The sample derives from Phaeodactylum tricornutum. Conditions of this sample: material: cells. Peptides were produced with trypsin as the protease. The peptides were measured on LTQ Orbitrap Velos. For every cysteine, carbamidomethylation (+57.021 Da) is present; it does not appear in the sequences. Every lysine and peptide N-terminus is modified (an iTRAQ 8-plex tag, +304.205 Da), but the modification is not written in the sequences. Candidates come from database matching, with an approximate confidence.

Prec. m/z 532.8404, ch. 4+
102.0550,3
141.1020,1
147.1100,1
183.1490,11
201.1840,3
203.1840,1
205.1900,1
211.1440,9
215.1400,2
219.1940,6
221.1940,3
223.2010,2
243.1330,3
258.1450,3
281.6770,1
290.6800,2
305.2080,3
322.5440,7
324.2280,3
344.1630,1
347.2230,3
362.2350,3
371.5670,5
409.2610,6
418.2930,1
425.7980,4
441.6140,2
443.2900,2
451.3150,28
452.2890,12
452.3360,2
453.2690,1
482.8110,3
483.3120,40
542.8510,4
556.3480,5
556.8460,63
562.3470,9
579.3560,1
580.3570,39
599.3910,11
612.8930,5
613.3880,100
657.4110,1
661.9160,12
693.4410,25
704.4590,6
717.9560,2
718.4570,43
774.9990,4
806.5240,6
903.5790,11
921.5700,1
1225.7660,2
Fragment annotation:
  102.0550 imm E
  183.1490 int(LP-CO)
  211.1440 int(LP)
  243.1330 int(LE)
  281.6770 y2-H2O++
  290.6800 y2++
  305.2080 intact tag
  324.2280 int(LPL)
  347.2230 y3++
  418.2930 b1
  425.7980 b2++
  443.2900 y5-H2O++
  451.3150 y1
  452.2890 y5++
  453.2690 int(PLLE)
  483.3120 b3++
  556.8460 b4++
  562.3470 y2-H2O
  580.3570 y2
  613.3880 b5++
  661.9160 b6++
  693.4410 y3
  718.4570 b7++
  774.9990 b8++
  806.5240 y4
  903.5790 y5
  1225.7660 b5
Top hit: LKDFLPLLEK
P(correct): 0.99
Formula: C80[13C]21H170N21[15N]3O24 | Monoisotopic mass: 2127.3435 Da | Mass error: -5.2 ppm | Intensity explained: 83% | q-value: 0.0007 | From protein: Serine hydroxymethyltransferase (PTTT1_LOCUS44092, A0A8J9TKJ8) | Location: 419-428 | Protein's organism: Phaeodactylum tricornutum | Neutral mass: 2127.332 Da